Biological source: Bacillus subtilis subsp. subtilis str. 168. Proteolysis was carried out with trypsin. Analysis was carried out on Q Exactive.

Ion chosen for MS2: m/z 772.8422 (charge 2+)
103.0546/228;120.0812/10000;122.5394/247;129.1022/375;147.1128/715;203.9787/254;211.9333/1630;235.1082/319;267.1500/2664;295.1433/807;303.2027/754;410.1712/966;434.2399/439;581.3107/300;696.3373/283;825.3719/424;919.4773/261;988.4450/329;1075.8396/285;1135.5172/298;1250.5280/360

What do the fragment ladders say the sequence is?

Precursor neutral mass is 1543.670 Da (m/z 772.8422, charge state 2+).

The y ions, taken from the C-terminus, build up from water plus a proton (19.018):
y1 147.1128: +128.0950 = K
y 303.2027: +156.0899 = a gap that may be R, or G + V (this step gives no order)
y 434.2399: +131.0372 = M
y 581.3107: +147.0708 = F
y 696.3373: +115.0266 = D
y 825.3719: +129.0346 = E
y 988.4450: +163.0731 = Y
y 1135.5172: +147.0722 = F
y 1250.5280: +115.0108 = D
Last y -> MH+ (whole peptide): 294.15 = perhaps F + F

b fragments, read from the N-terminus, starting with one proton (1.007):
b2 295.1433: +294.1360 = perhaps F + F
b3 410.1712: +115.0279 = D

What the steps support is [gap 294.1360]DFYEDFM[gap 156.0899]K; they leave the rest open.

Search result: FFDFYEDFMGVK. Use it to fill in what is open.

294.1360 Da is FF, whose residues add up to 294.137.
156.0899 Da is GV, whose residues add up to 156.090.
Calculated mass 1543.669 Da; observed 1543.670 Da.

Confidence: secure
Assignments: 147.11 y_1 +K; 303.20 y_3 +GV; 434.24 y_4 +M; 581.31 y_5 +F; 696.34 y_6 +D; 825.37 y_7 +E; 988.45 y_8 +Y; 1135.52 y_9 +F; 1250.53 y_10 +D; 295.14 b_2 +FF; 410.17 b_3 +D; 129.10 y_1-H2O; 267.15 a_2; 120.08 imm. F